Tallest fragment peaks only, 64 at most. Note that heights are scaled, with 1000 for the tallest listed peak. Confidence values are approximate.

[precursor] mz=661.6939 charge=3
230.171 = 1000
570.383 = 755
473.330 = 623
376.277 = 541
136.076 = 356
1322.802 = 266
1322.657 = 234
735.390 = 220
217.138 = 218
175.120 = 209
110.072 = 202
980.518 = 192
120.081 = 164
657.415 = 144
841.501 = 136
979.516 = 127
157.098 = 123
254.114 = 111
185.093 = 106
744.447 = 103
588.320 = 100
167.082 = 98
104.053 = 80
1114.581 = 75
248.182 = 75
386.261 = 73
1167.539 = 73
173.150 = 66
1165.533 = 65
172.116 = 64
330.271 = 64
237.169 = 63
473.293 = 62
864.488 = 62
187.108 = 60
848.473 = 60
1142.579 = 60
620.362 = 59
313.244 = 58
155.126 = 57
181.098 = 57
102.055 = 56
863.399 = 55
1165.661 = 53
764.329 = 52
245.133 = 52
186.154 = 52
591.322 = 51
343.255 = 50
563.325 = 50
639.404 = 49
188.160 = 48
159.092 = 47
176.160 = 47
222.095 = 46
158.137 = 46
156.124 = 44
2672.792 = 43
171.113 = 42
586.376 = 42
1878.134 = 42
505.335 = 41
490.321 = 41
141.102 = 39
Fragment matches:
376.277 → y1
473.330 → y2
237.169 → y2^2
570.383 → y3
657.415 → y4
744.447 → y5
841.501 → y6
245.133 → b2
864.488 → b5
979.516 → b6
1142.579 → b7
639.404 → y4-18
217.138 → a2
1114.581 → a7
157.098 → PS-28 internal
167.082 → PS-18 internal
185.093 → PS internal
473.293 → K(+229.16)D internal
505.335 → FK(+229.16) internal
588.320 → K(+229.16)DD internal
620.362 → FK(+229.16)D internal
735.390 → FK(+229.16)DD internal
104.053 → Imm-M
120.081 → Imm-F
136.076 → Imm-Y
230.171 → tag ion
ID: MLFK(+229.16)DDYPSSPPK(+229.16)
Certainty: secure
PTMs: a TMT 6/10/11-plex tag on K4 and a TMT 6/10/11-plex tag on K13; Formula: C86[13C]8H145N17[15N]2O25S; Calculated monoisotopic mass: 1982.0589 Da; Cleavages seen: 9 of 12; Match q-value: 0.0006; Organism: Homo sapiens

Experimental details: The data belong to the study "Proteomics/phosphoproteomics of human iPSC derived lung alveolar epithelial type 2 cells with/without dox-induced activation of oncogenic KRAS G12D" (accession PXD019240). Species: Homo sapiens. Experimental condition: strain: iPSC line with NKX2-1 GFP and SFTPC tdTomato reporters; material: iPSC-derived alveolar epithelial type 2 cells; genotype: doxycycline-inducible KRAS G12D in AAVS1; extract: whole proteome; tmt mix: doxycycline vs vehicle. Proteins were subjected to digestion with trypsin. Tandem mass spectra were obtained on Q Exactive HF-X. These are deconvoluted peaks, so an ion of higher charge, the precursor included, can appear at its 1+ m/z.